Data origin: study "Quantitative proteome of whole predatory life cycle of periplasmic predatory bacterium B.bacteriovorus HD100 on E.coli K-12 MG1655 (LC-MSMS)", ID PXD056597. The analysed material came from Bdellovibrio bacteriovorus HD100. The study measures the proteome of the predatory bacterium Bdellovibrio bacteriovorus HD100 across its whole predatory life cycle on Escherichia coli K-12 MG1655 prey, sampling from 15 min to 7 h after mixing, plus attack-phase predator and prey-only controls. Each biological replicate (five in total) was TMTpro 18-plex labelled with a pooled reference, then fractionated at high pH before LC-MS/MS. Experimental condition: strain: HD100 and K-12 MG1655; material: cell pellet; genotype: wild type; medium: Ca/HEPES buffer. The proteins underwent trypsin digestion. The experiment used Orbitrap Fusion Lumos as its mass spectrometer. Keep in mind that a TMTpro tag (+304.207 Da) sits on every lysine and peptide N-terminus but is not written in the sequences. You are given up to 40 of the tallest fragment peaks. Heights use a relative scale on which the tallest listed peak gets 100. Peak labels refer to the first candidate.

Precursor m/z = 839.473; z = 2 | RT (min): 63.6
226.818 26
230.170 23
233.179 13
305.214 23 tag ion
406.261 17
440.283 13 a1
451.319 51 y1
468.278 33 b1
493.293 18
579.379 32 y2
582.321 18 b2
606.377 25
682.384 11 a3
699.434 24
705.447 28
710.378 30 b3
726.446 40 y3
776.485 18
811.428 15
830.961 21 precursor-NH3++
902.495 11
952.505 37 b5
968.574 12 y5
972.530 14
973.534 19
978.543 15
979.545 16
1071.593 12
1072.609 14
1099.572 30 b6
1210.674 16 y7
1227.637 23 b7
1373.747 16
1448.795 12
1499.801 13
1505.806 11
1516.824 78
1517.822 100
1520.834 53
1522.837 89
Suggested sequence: YNQELFQK
Chance of being right: 0.99
Alternative assignments: none close
Calculated monoisotopic mass: 1676.9383 Da; Intensity explained: 36%; Neutral mass: 1676.931 Da; Order not fixed by the main ion series: E4-L5
Probable co-eluting peptide: TSIVASDTFK, charge 2, m/z 838.99; its peaks: b2 493.29, b3 606.38, y3 699.43, b4 705.45, b5 776.49, y6 972.53, b7 978.54, y7 1071.59